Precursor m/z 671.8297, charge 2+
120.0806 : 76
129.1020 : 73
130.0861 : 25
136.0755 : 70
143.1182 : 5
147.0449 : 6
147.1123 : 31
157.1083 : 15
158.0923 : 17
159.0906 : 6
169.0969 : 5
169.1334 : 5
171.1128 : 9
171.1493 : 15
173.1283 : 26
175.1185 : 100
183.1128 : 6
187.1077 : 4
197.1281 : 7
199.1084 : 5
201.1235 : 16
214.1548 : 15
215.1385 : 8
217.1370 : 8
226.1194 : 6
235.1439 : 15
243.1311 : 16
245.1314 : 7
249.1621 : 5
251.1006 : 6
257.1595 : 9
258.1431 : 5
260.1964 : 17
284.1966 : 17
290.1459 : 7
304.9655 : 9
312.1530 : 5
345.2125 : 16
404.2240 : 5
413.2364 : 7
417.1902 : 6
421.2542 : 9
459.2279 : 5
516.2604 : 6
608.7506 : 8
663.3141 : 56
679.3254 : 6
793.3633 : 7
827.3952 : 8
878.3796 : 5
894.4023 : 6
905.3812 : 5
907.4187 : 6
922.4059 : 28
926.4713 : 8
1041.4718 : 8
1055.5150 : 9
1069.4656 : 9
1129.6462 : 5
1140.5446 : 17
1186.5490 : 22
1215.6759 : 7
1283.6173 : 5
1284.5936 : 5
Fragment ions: 175.1185 is y1 +R; 421.2542 is y3 +FV; 827.3952 is y6 +YNE; 926.4713 is y7 +V; 1055.5150 is y8 +E; 1186.5490 is y9 +M; 417.1902 is b3 +RME; 516.2604 is b4 +V; 679.3254 is b5 +Y; 793.3633 is b6 +N; 922.4059 is b7 +E; 1069.4656 is b8 +F; 157.1083 is y1-H2O; 158.0923 is y1-NH3; 257.1595 is y2-NH3; 404.2240 is y3-NH3; 905.3812 is b7-NH3; 1041.4718 is a8; 663.3141 is prec-NH3(2+); 120.0806 is immonium F; 136.0755 is immonium Y
Peptide: RMEVYNEFVR
Certainty: 99%
Other contenders: none
Modifications: none
Molecular formula: C59H91N17O17S
Theoretical neutral mass: 1341.6500 Da
Cleavages seen: 9 of 9
Protein match: Probable ATP-dependent RNA helicase DDX10 (Ddx10, Q80Y44)
Residues: 354-363
Taxon: Mus musculus
Residues the ladder does not order: none

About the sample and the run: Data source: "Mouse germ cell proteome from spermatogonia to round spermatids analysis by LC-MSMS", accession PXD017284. The material is from Mus musculus. The sample: material: male germ cells; fraction: fraction 3. The proteins had been digested by trypsin. MS/MS on Q Exactive HF, fragmentation by HCD.